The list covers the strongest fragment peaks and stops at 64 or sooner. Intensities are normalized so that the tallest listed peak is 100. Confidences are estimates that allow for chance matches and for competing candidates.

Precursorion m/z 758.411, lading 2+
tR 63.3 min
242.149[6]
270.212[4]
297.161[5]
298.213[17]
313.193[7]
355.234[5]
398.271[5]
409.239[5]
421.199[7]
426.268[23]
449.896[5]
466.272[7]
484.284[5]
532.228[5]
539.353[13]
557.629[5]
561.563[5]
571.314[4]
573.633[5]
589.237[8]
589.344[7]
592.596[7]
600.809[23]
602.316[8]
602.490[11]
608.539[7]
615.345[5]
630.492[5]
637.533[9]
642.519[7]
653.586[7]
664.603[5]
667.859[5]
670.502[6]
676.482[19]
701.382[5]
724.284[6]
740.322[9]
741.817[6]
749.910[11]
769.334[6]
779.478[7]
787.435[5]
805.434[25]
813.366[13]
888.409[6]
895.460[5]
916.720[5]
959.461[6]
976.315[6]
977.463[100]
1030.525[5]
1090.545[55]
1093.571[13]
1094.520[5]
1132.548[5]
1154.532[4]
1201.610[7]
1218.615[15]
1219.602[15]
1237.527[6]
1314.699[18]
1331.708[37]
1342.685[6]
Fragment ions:
589.344,y5
805.434,y7 +TD
977.463,y9 +GD
1090.545,y10 +I
1218.615,y11 +Q
1331.708,y12 +L
298.213,b3 +ALL
426.268,b4 +Q
539.353,b5 +I
787.435,y7-H2O
959.461,y9-H2O
1201.610,y11-NH3
600.809,y11-H2O++
1314.699,y12-NH3
409.239,b4-NH3
270.212,a3
398.271,a4
749.910,precursor-NH3++
242.149,internal-LQ
355.234,internal-LLQ
Potential peptides: {"ALLQIGDTDTVIEK": 0.90}
Mods: none
Calculated monoisotopic mass: 1514.8192 Da
Explained intensity: 56%
Measured neutral mass: 1514.807 Da
Order not fixed by the main ion series: A1-L2, G6-D7, T8-D9, T10-K14

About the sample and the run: Protease: trypsin. Instrument for these spectra: timsTOF Pro.